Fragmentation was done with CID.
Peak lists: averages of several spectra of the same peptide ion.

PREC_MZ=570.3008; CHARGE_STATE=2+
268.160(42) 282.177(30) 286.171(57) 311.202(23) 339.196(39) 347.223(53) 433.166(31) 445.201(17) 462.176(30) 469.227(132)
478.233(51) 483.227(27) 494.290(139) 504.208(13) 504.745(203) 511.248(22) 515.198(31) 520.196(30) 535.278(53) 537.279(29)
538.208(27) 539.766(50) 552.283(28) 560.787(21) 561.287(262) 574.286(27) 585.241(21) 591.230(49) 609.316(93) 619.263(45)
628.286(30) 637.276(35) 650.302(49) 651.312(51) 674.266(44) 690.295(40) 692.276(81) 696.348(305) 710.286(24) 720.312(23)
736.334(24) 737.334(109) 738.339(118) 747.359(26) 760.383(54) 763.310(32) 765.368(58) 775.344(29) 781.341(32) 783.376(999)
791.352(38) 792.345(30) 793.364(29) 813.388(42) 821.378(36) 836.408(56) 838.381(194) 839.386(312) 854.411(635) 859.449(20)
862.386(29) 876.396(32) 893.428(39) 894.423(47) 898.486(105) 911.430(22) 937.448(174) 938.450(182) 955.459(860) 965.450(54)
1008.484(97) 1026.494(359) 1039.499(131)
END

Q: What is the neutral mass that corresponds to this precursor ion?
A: Applying (m/z − 1.00728) × 2 yields 1138.587 Da.

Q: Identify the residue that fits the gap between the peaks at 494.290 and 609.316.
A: For a gap of 115.026, the match is aspartate (D), with residue mass 115.027.

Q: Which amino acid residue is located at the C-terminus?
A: Lysine, i.e. K.

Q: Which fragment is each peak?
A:
268.16 → b3-H2O
286.17 → b3
339.20 → b4-H2O
347.22 → y3
469.23 → y9-H2O++
478.23 → y9++
494.29 → y4
504.75 → y10-H2O++
561.29 → p-H2O++
609.32 → y5
628.29 → b7-H2O
696.35 → y6
765.37 → y7-H2O
775.34 → b8-H2O
783.38 → y7
793.36 → b8
836.41 → y8-H2O
854.41 → y8
876.40 → b9-H2O
937.45 → y9-H2O
938.45 → y9-H2O isotope
955.46 → y9
1008.48 → y10-H2O
1026.49 → y10

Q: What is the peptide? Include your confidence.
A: LATASSDFTVK, almost certain, 99%

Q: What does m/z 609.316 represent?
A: m/z 609.316, ion y5, the last 5 residues (DFTVK), charge 1+.

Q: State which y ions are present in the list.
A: y3, y4, y5, y6, y7, y8, y9 and y10.

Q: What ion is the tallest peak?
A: m/z 783.376 is due to y7, that is, the last 7 residues (SSDFTVK), charge 1+.

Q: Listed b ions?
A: b3 and b8.